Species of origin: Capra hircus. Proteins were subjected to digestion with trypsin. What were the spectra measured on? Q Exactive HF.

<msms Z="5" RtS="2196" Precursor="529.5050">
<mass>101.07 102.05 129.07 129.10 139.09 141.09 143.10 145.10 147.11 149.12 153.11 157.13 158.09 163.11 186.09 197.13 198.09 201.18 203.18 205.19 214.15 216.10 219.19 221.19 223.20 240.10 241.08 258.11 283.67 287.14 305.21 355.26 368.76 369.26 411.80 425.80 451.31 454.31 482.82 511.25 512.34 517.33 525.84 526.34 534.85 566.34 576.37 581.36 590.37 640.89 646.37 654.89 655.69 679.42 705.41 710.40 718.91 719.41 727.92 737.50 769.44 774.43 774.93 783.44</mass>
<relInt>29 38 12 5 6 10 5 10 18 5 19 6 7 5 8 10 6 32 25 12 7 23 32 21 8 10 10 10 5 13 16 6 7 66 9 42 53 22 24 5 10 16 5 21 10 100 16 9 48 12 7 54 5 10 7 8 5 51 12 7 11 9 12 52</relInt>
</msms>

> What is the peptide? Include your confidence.
[iTRAQ8plex]-K[iTRAQ8plex]LGGSQEEQITNAIDK[iTRAQ8plex]
Conf.: confident
Not ruled out: none

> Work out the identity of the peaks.
m/z 101.07: imm. Q
m/z 102.05: imm. E
m/z 158.09: int. NA-CO
m/z 186.09: int. NA
m/z 198.09: int. SQ-H2O
m/z 216.10: int. SQ
m/z 240.10: int. QE-H2O
m/z 258.11: int. QE
m/z 283.67: y2++
m/z 305.21: tag ion
m/z 369.26: b1++
m/z 425.80: b2++
m/z 451.31: y1
m/z 454.31: b3++
m/z 482.82: b4++
m/z 517.33: b5-H2O++
m/z 526.34: b5++
m/z 566.34: y2
m/z 581.36: b6-H2O++
m/z 590.37: b6++
m/z 646.37: b7-NH3++
m/z 654.89: b7++
m/z 679.42: y3
m/z 710.40: b8-H2O++
m/z 719.41: b8++
m/z 737.50: b1
m/z 774.43: b9-H2O++
m/z 774.93: b9-NH3++
m/z 783.44: b9++

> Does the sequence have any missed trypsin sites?
1 in total, after K1.

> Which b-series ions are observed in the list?
b1, b2, b3, b4, b5, b6, b7, b8 and b9.

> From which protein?
Transaldolase (TALDO1, A0A452E613), residues 17 to 32; the same sequence is also encoded elsewhere (other genes: 1).

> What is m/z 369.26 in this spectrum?
m/z 369.26 is labelled b1++, which refers to the first residue (K), charge 2+.